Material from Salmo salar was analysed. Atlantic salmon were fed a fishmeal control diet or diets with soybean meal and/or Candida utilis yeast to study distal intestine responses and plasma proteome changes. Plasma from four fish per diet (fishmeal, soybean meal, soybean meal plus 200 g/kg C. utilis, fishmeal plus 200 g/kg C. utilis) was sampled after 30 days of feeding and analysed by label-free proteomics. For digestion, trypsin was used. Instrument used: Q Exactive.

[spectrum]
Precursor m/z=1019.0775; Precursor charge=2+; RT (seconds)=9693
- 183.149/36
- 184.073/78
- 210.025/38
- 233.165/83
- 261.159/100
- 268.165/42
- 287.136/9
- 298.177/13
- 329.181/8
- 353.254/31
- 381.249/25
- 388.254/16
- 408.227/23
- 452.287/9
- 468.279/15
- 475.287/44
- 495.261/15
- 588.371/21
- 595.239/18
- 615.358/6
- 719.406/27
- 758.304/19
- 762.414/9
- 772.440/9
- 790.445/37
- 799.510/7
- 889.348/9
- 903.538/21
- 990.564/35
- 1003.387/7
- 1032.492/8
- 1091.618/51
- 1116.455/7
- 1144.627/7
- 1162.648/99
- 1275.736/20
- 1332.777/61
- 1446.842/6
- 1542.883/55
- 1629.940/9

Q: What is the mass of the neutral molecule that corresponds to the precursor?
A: Using (m/z − 1.00728) × 2, the mass is 2036.140 Da.

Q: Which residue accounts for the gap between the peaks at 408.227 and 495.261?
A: Observed 87.034, residue mass 87.032, matched to serine (S).

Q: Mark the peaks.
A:
m/z 388.254: y4
m/z 475.287: y5 +S
m/z 588.371: y6 +L
m/z 719.406: y7 +M
m/z 790.445: y8 +A
m/z 903.538: y9 +L
m/z 990.564: y10 +S
m/z 1091.618: y11 +T
m/z 1162.648: y12 +A
m/z 1275.736: y13 +I
m/z 1332.777: y14 +G
m/z 1542.883: y16 +PL
m/z 1629.940: y17 +S
m/z 261.159: b2 +IF
m/z 408.227: b3 +F
m/z 495.261: b4 +S
m/z 762.414: b7 +PLG
m/z 772.440: y8-H2O
m/z 1144.627: y12-H2O
m/z 233.165: a2
m/z 268.165: internal-PLG
m/z 298.177: internal-SPL
m/z 329.181: internal-SLGA
m/z 381.249: internal-PLGI
m/z 452.287: internal-PLGIA

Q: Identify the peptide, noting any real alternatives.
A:
- IFFSPLGIATSLAMLSLGAK 0.99

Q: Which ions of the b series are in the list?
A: b2, b3, b4 and b7.

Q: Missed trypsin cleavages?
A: No.

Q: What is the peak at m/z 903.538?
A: The signal at m/z 903.538 is annotated y9: the last 9 residues (LAMLSLGAK), charge 1+.